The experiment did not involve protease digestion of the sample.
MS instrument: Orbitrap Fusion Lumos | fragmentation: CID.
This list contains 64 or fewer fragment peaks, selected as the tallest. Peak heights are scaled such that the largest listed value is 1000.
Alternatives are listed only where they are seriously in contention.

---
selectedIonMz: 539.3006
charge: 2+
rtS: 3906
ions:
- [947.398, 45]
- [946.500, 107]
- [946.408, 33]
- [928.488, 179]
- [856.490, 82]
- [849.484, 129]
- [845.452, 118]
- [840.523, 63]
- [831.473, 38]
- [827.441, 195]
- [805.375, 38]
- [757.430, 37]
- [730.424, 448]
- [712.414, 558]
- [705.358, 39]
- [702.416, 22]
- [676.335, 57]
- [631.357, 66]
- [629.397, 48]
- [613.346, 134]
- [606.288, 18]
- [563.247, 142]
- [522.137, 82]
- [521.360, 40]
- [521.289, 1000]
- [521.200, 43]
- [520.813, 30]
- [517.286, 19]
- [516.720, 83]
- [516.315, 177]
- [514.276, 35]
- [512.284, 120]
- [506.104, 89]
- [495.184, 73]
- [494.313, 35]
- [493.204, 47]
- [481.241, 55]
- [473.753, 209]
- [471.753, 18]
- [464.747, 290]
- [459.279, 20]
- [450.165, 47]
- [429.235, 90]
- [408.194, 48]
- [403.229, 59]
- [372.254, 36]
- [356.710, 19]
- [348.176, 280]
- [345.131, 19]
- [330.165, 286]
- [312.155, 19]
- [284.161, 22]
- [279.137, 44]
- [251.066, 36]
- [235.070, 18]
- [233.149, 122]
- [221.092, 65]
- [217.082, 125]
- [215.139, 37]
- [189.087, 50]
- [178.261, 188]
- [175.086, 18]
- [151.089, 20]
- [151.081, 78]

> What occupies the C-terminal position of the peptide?
Leucine or isoleucine, written L/I.

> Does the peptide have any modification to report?
No modifications to list.

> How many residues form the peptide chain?
9 residues long.

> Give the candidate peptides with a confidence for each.
* EVFRVVDTL (99%)

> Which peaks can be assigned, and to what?
189.087 internal-DT-28; 215.139 y2-18; 217.082 internal-DT; 233.149 y2; 330.165 y3-18; 348.176 y3; 356.710 b6-18(2+); 429.235 y4-18; 464.747 b8-18(2+); 473.753 b8(2+); 514.276 b4-18; 613.346 b5-18; 631.357 b5; 702.416 y6; 712.414 b6-18; 730.424 b6; 827.441 b7-18; 831.473 y7-18; 845.452 b7; 849.484 y7; 928.488 b8-18; 946.500 b8

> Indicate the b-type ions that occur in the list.
b5, b6, b7 and b8.

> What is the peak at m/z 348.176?
m/z 348.176 = y3; the last 3 residues (DTL), charge 1+.

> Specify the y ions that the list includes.
y2, y3, y6 and y7.

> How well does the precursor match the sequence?
A theoretical m/z of 539.3006 puts the error at 0.0 ppm.